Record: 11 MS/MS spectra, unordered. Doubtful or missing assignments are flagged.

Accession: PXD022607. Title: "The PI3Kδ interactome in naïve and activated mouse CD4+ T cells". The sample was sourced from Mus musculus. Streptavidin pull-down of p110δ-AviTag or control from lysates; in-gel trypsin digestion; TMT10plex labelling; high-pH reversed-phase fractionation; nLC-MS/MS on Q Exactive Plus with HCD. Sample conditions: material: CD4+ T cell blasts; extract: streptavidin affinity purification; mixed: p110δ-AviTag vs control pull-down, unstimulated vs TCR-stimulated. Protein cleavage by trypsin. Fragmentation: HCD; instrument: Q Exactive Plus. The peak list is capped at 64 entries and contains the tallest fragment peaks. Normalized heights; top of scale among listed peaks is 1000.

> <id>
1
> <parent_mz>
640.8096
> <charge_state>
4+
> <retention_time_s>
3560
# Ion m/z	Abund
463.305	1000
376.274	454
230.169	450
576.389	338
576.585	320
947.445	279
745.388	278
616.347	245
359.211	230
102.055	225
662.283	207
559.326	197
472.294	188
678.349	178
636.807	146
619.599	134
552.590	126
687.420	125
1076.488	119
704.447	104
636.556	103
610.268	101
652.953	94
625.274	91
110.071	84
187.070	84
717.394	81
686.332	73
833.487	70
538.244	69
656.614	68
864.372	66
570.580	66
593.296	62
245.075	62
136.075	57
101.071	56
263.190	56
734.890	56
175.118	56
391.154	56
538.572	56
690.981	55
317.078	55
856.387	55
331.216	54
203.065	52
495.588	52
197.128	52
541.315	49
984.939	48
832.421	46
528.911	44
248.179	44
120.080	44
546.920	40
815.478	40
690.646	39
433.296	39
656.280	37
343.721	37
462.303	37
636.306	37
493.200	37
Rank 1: (tmt)-ELSGESDELGISQDEQLSK(tmt) + a calcium ion in place of two protons (+37.947 Da) (site open)
Est. probability: 90%
Lower-ranked matches: nothing close
Organism: Mus musculus | Measured neutral mass: 2559.209 Da
Annotation: 101.071 Q immonium, 102.055 E immonium, 187.070 GE internal, 203.065 SD internal, 230.169 cleaved tag, 245.075 DE internal, 331.216 a1, 343.721 y4-H2O 2+, 359.211 b1, 376.274 y1, 463.305 y2, 472.294 b2, 541.315 b3-H2O, 559.326 b3, 576.389 y3, 616.347 b4, 636.306 precursor-H2O 4+, 636.556 precursor-NH3 4+, 636.807 precursor-NH3 4+ iso1, 686.332 y10 2+, 687.420 y4-NH3, 704.447 y4, 717.394 a5, 745.388 b5, 815.478 y5-H2O, 832.421 b6, 833.487 y5, 856.387 y13-NH3 2+, 947.445 b7, 1076.488 b8

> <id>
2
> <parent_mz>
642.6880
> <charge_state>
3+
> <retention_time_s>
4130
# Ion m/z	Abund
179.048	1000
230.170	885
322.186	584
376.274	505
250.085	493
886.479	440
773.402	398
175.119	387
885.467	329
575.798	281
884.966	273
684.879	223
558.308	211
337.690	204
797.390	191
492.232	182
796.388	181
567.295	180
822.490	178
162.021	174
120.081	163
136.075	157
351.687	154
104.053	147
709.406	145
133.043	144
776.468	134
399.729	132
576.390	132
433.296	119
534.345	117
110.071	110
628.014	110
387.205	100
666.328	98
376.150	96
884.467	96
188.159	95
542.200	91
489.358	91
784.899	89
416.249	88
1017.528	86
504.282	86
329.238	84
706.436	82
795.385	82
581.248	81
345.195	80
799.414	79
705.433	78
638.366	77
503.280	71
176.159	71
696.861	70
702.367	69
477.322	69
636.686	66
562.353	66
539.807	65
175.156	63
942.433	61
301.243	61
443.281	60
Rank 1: (tmt)-VNDTIQIDLETGK(tmt) with a sodium ion in place of a proton (+21.982 Da); the site is not settled
Est. probability: 40%
Lower-ranked matches: none of these, probability 60%
Measured neutral mass: 1925.042 Da
Annotation: 230.170 cleaved tag, 301.243 a1, 329.238 b1, 376.274 y1, 433.296 y2, 443.281 b2, 534.345 y3, 558.308 b3, 636.686 precursor-H2O 3+, 684.879 y10 2+, 776.468 y5, 799.414 y12 2+

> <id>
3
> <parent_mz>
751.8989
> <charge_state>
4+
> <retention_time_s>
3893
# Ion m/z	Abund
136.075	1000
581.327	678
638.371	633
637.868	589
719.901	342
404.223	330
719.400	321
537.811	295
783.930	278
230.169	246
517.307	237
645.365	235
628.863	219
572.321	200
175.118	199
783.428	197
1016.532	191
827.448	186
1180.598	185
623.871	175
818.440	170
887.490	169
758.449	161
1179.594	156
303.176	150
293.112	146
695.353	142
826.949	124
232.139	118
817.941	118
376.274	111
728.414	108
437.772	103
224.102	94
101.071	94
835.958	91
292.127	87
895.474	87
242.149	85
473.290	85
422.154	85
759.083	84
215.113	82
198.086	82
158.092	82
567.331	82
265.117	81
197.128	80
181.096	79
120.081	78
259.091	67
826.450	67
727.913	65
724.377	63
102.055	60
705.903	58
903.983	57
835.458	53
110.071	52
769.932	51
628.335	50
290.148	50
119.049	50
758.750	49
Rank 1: unidentified
Measured neutral mass: 3003.566 Da

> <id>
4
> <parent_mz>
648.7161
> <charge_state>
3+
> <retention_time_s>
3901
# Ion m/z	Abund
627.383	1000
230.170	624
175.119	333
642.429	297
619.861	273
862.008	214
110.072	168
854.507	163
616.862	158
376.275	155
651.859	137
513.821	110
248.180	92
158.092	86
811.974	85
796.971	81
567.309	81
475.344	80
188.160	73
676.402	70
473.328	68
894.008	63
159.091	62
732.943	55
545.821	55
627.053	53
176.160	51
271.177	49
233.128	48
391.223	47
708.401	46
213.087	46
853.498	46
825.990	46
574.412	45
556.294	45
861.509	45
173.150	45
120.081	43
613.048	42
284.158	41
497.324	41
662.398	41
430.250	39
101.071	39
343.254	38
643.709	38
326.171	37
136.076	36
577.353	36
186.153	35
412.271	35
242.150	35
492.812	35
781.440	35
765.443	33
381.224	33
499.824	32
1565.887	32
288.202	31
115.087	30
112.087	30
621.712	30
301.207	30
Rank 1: (tmt)-EAHLTPYSLQVVK(tmt) isolated at M+1
Est. probability: 70%
Lower-ranked matches: none of these, probability 30%
Measured neutral mass: 1943.126 Da (M+1 peak)
Annotation: 101.071 Q immonium, 110.072 H immonium, 136.076 Y immonium, 230.170 cleaved tag, 284.158 b3 2+, 376.275 y1, 391.223 b5 2+, 430.250 b2, 475.344 y2, 567.309 b3, 574.412 y3, 781.440 b5

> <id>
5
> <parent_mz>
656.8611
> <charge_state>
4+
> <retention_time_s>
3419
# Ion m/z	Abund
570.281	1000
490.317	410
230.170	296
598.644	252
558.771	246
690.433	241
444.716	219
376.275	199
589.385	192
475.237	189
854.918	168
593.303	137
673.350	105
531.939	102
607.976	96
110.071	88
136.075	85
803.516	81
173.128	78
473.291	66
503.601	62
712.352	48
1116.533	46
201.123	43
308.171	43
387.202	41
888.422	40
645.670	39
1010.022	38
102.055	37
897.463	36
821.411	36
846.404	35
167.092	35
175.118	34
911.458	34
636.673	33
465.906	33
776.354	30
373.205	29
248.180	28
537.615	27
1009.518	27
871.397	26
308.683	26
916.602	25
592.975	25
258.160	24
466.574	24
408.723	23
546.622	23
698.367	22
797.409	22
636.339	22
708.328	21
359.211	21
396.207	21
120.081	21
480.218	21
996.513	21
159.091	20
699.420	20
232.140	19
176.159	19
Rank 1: (tmt)-EREEDIDLH(cam)LGDILTVNK(tmt)
Est. probability: 75%
Lower-ranked matches: none of these, probability 25%
Measured neutral mass: 2623.415 Da
Annotation: 102.055 E immonium, 110.071 H immonium, 173.128 TV-CO internal, 201.123 TV internal, 230.170 cleaved tag, 258.160 b2 2+, 308.171 LH(cam) internal, 359.211 b1, 376.275 y1, 387.202 b4 2+, 444.716 b5 2+, 473.291 y2-NH3, 475.237 b9 3+, 480.218 H(cam)LGD internal, 490.317 y2, 531.939 b11 3+, 558.771 b7 2+, 570.281 b12 3+, 589.385 y3, 607.976 b13 3+, 645.670 b14 3+, 690.433 y4, 712.352 b9 2+, 797.409 b11 2+, 803.516 y5, 846.404 b12-NH3 2+, 854.918 b12 2+, 871.397 b5-NH3, 888.422 b5, 911.458 b13 2+, 916.602 y6, 1009.518 b15-H2O 2+, 1010.022 b15-NH3 2+, 1116.533 b7

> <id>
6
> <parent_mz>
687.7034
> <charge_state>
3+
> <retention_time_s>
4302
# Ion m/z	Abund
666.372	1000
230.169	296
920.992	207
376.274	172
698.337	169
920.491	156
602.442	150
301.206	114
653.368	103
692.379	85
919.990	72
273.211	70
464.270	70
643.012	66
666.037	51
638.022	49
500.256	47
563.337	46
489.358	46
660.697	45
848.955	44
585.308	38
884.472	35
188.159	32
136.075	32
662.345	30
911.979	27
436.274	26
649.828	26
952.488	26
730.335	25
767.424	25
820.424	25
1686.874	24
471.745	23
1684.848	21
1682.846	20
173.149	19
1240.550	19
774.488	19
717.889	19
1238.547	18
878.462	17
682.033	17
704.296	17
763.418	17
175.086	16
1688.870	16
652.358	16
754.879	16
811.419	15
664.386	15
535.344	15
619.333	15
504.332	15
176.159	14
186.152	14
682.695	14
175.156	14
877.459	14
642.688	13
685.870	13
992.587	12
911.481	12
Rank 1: (tmt)-AYVEANQM(ox)LGDLIK(tmt) + a sodium ion in place of a proton (+21.982 Da) (site open)
Est. probability: 90%
Lower-ranked matches: nothing close
Measured neutral mass: 2060.088 Da
Annotation: 136.075 Y immonium, 230.169 cleaved tag, 273.211 a1, 301.206 b1, 376.274 y1, 436.274 a2, 464.270 b2, 489.358 y2, 535.344 a3, 563.337 b3, 602.442 y3, 664.386 a4, 666.372 precursor-CH4SO 3+, 682.033 precursor-NH3 3+, 692.379 b4, 763.418 b5, 877.459 b6, 992.587 y7-CH4SO

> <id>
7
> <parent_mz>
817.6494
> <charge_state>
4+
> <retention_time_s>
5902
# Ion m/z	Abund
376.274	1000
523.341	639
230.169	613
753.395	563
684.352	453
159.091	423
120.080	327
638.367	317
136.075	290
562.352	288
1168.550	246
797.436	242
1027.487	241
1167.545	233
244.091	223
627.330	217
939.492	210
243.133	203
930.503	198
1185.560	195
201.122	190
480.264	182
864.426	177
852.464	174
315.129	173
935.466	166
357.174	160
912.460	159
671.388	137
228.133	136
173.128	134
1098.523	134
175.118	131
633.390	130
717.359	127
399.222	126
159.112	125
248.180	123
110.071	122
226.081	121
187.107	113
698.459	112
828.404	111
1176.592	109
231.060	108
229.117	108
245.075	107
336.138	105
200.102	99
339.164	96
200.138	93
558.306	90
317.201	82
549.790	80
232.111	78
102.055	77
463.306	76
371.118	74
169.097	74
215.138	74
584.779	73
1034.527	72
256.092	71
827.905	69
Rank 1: (tmt)-SYFGLDDASLEN(deam)IAQDLNMSVDDFK(tmt) isolated at M+1
Est. probability: 40%
Lower-ranked matches: (tmt)-SYFGLDDASLENIAQDLNMSVDDFK(tmt) isolated at M+2, probability 30%; (tmt)-SYFGLDDASLENIAQ(deam)DLNMSVDDFK(tmt) isolated at M+1, probability 15%; none of these, probability 15%
The 1 Da shift has two readings: isotope or deamidation.
Organism: Mus musculus | Measured neutral mass: 3266.568 Da (M+1 peak)
Annotation (top candidate): 102.055 E immonium, 120.080 F immonium, 136.075 Y immonium, 159.112 SV-CO internal, 169.097 SV-H2O internal, 173.128 SL-CO internal, 187.107 SV internal, 200.102 AQ internal, 200.138 LN-CO internal, 201.122 SL internal, 215.138 LE-CO internal, 228.133 LN internal, 229.117 LD internal, 230.169 cleaved tag, 231.060 DD internal, 243.133 LE internal, 244.091 QD internal, 245.075 EN(deam) internal, 315.129 AQD internal, 317.201 b1, 357.174 QDL internal, 376.274 y1, 480.264 b2, 523.341 y2, 627.330 b3, 638.367 y3, 684.352 b4, 753.395 y4, 797.436 b5, 852.464 y5, 912.460 b6, 939.492 y6, 1027.487 b7, 1098.523 b8, 1167.545 b9-H2O, 1168.550 b9-H2O iso1, 1185.560 b9

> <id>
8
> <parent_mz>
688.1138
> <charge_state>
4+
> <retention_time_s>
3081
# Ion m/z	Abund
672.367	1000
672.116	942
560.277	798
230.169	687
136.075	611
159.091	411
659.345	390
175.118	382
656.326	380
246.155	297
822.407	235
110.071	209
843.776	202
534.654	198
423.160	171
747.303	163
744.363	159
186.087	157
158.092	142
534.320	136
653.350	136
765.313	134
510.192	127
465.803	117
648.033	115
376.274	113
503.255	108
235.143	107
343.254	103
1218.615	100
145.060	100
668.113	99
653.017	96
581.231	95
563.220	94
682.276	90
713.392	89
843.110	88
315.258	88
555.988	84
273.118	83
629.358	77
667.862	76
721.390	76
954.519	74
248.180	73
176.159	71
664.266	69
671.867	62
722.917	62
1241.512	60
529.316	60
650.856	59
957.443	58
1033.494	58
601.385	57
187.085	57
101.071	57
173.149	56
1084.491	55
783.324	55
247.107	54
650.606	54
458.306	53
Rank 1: (tmt)-IK(tmt)EEM(ox)SK(tmt)DQPDYGVYSR isolated at M+1
Est. probability: 50%
Lower-ranked matches: none of these, probability 50%
Measured neutral mass: 2748.426 Da (M+1 peak)
Annotation: 101.071 Q immonium, 136.075 Y immonium, 158.092 y1-NH3, 175.118 y1, 230.169 cleaved tag, 315.258 a1, 343.254 b1, 671.867 precursor-CH4SO 4+, 672.116 precursor-CH4SO 4+ iso1, 672.367 precursor-CH4SO 4+ iso2, 744.363 y6, 822.407 y12 2+, 1084.491 y9

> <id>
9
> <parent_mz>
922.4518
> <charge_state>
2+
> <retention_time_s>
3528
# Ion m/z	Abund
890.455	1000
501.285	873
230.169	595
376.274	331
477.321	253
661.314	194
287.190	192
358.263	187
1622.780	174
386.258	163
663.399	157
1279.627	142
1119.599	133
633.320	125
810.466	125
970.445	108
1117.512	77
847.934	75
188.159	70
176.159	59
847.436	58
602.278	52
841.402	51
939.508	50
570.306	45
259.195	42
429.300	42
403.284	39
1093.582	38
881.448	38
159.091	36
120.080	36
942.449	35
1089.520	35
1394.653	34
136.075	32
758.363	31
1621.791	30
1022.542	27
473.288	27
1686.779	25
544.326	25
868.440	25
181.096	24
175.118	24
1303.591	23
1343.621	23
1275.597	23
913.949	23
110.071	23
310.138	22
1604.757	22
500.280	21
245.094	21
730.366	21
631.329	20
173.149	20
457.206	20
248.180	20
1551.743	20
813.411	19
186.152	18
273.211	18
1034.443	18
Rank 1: (tmt)-GVDC(cam)PM(ox)EFWTK(tmt)
Est. probability: 99%
Lower-ranked matches: nothing close
Bonds covered: 10 of 10 | Measured neutral mass: 1842.889 Da
Annotation: 120.080 F immonium, 159.091 W immonium, 230.169 cleaved tag, 245.094 PM(ox) internal, 259.195 a1, 287.190 b1, 358.263 a2, 376.274 y1, 386.258 b2, 473.288 a3, 477.321 y2, 501.285 b3, 633.320 a4, 661.314 b4, 663.399 y3, 758.363 b5, 810.466 y4, 841.402 b6-CH4SO, 890.455 precursor-CH4SO 2+, 913.949 precursor-NH3 2+, 939.508 y5, 970.445 b7-CH4SO, 1022.542 y6-CH4SO, 1034.443 b7, 1117.512 b8-CH4SO, 1119.599 y7-CH4SO, 1279.627 y8-CH4SO, 1303.591 b9-CH4SO, 1343.621 y8, 1394.653 y9-CH4SO

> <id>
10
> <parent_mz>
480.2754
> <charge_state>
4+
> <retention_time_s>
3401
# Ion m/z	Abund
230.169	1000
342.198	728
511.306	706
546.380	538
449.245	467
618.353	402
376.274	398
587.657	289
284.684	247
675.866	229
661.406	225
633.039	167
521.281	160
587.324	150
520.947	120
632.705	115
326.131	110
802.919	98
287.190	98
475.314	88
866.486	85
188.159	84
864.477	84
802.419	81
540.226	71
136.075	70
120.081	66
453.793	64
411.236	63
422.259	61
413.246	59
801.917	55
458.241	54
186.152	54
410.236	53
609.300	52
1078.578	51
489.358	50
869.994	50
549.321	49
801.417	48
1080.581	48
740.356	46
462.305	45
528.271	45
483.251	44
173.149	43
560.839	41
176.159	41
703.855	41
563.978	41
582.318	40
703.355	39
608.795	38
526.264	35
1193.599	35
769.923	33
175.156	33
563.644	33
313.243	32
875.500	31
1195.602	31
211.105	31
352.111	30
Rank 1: (tmt)-GYVK(tmt)DVDDGLK(tmt) plus a sodium ion in place of a proton (+21.982 Da), site not determined
Est. probability: 90%
Lower-ranked matches: nothing close
Organism: Mus musculus | Measured neutral mass: 1917.072 Da
Annotation: 136.075 Y immonium, 230.169 cleaved tag, 287.190 b1, 342.198 y4 2+, 352.111 VDD(na) internal, 376.274 y1, 422.259 a2, 449.245 y6 2+, 453.793 b4 2+, 489.358 y2, 511.306 b5 2+, 546.380 y3, 549.321 b3, 560.839 b6 2+, 618.353 b7 2+

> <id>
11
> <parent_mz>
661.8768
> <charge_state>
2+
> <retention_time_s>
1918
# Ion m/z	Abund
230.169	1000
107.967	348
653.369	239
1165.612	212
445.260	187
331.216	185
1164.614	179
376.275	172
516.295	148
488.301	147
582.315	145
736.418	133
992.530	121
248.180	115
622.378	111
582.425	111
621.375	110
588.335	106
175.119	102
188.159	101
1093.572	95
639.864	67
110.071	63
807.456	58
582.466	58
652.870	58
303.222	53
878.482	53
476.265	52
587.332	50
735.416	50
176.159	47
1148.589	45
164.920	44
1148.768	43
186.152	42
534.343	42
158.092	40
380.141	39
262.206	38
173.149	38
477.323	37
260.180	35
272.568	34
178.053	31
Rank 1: (tmt)-TNAANSGTK(tmt) isolated at M+1
Est. probability: 99%
Lower-ranked matches: nothing close
Bonds covered: 8 of 8 | Measured neutral mass: 1321.739 Da (M+1 peak)
Annotation: 230.169 cleaved tag, 303.222 a1, 331.216 b1, 376.275 y1, 445.260 b2, 477.323 y2, 488.301 a3, 516.295 b3, 534.343 y3, 587.332 b4, 588.335 b4 iso1, 621.375 y4, 622.378 y4 iso1, 735.416 y5, 736.418 y5 iso1